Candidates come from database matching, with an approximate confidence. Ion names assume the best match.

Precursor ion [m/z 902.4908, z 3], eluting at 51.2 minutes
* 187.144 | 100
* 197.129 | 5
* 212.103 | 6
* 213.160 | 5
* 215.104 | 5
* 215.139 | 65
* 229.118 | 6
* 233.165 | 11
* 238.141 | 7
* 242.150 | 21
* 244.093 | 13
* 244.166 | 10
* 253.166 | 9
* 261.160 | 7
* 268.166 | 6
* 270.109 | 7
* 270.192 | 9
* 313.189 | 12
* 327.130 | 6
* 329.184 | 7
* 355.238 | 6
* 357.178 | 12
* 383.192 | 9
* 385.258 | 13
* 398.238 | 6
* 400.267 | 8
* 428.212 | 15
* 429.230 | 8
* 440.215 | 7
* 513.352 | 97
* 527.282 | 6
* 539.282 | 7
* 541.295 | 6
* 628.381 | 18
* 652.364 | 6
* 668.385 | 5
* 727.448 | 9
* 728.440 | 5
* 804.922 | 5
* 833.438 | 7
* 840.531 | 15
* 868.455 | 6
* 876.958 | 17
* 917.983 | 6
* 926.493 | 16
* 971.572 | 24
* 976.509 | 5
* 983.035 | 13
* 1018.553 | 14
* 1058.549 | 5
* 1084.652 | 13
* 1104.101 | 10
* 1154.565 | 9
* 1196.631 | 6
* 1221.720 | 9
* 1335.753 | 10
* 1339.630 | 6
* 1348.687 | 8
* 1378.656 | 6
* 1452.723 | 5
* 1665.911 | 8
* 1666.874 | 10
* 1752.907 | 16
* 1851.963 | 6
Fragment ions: y2 (244.166); y3 (400.267); y4 (513.352); y5 (628.381); y6 (727.448); y7 (840.531); y8 (971.572); y9 (1084.652); y10 (1221.720); y11 (1335.753); y11(2+) (668.385); y15(2+) (833.438); y16 (1752.907); y16(2+) (876.958); y17 (1851.963); y17(2+) (926.493); y18(2+) (983.035); y19(2+) (1018.553); y23(2+) (1196.631); b2 (215.139); y17-NH3(2+) (917.983); b2-H2O (197.129); b6-H2O (539.282); b7-H2O (652.364); a2 (187.144); LV internal (213.160); VD internal (215.104); DL internal (229.118); AGL internal (242.150); DAG internal (244.093); LR internal (270.192); AGLA internal (313.189); DAGL internal (357.178)
Best match: TLVDAGLAIVSGGTDNHLMLVDLRPK
Reliability: 99%
Modified residues: none; Molecular formula: C118H201N33O37S; Theoretical neutral mass: 2704.4582 Da; Share of listed intensity explained: 72%; Cleavages seen: 17 of 25; From protein: Serine hydroxymethyltransferase (glyA, A0A3G8M4P7); Location: 303-328; Measured neutral mass: 2704.451 Da; Termini: one end was not made by the enzyme

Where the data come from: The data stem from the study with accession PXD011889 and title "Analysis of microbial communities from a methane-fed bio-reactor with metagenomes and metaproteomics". Sample conditions: organism: bioreactor microbial community (Methylocystis, Pseudoxanthomonas, Meiothermus); treatment: methane with selenate as electron acceptor. Digestion enzyme: trypsin. MS2 spectra: HCD, acquired on Q Exactive Plus.